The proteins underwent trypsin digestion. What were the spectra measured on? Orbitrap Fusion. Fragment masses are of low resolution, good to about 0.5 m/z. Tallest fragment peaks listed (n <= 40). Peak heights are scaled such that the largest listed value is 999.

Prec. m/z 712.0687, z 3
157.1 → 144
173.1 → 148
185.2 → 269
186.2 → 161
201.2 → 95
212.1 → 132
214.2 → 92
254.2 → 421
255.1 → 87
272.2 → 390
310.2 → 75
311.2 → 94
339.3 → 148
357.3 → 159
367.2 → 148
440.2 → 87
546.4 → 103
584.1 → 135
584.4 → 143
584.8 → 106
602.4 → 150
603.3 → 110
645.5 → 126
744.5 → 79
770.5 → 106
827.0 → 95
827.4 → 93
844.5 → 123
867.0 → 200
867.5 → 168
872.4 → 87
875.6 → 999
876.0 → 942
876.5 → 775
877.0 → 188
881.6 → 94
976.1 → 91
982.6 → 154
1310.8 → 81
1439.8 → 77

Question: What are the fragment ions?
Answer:
y5	546.4
y6	645.5
y7	744.5
y8	881.6
y9	982.6
y12	1310.8
y13	1439.8
y15²⁺	827.0
y16²⁺	875.6
y16³⁺	584.4
b2	185.2
b3	272.2
y2-NH3	201.2
b3-H2O	254.2
b4-H2O	367.2
a2	157.1
a4	357.3

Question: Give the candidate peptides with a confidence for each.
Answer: LASIPNVENTITHVVLNTAK
Reliability: secure

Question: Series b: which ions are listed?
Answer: b2 and b3.